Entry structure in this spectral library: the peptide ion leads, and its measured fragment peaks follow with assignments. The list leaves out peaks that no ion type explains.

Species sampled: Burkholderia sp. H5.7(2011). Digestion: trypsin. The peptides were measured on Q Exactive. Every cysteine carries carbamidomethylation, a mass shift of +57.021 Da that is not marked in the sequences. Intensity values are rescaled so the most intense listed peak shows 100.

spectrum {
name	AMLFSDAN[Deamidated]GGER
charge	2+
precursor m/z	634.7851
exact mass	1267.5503
| m/z | I(rel) | Ion |
| --- | --- | --- |
| 102.06 | 4 | Imm-E |
| 104.05 | 5 | Imm-M |
| 120.08 | 28 | Imm-F |
| 175.09 | 67 | a2 |
| 175.12 | 17 | y1 |
| 203.09 | 100 | b2 |
| 207.11 | 3 | FS-CO internal |
| 217.14 | 5 | ML-CO internal |
| 233.17 | 27 | LF-CO internal |
| 235.11 | 5 | FS internal |
| 245.13 | 4 | ML internal |
| 261.16 | 13 | LF internal |
| 316.17 | 31 | b3 |
| 350.14 | 3 | FSD internal |
| 418.20 | 67 | y4 |
| 468.20 | 3 | y9-H2O^2 |
| 515.22 | 5 | y5-H2O |
| 524.74 | 4 | y10-H2O^2 |
| 533.23 | 27 | y5 |
| 604.27 | 53 | y6 |
| 719.30 | 27 | y7 |
| 788.32 | 5 | y8-H2O |
| 806.33 | 97 | y8 |
| 935.38 | 6 | y9-H2O |
| 953.40 | 78 | y9 |
| 1066.48 | 32 | y10 |
}
Conf.: confident, 99%